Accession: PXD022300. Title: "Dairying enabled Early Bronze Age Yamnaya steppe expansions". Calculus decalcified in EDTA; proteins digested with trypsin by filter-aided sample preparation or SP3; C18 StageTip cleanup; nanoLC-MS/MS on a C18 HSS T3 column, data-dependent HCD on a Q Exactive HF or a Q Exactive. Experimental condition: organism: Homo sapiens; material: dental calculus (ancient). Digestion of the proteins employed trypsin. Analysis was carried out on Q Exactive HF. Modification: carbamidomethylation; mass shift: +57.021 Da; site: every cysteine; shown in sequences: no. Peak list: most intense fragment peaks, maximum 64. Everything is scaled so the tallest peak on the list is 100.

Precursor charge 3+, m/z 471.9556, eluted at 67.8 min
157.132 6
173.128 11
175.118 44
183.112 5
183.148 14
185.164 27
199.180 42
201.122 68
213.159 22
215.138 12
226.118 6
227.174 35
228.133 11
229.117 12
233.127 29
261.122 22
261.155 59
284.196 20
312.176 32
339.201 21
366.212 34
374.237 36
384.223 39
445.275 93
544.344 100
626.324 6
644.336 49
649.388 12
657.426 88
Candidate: QVGVPYILVALNK
How sure: firm
Mods: none; Theoretical neutral mass: 1412.8391 Da; Precursor error: +4.1 ppm; Matched intensity: 75%; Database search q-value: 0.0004; Neutral mass: 1412.845 Da
Peak identities:
544.344  y5
445.275  y4
657.426  y6
261.155  y2
644.336  b6
199.180  int(IL-CO)
384.223  b4
374.237  y3
227.174  int(IL)
366.212  b4-H2O
233.127  int(PY-CO)
185.164  int(LV-CO)
213.159  int(LV)
261.122  int(PY)
284.196  int(LVA)
228.133  b2
626.324  b6-H2O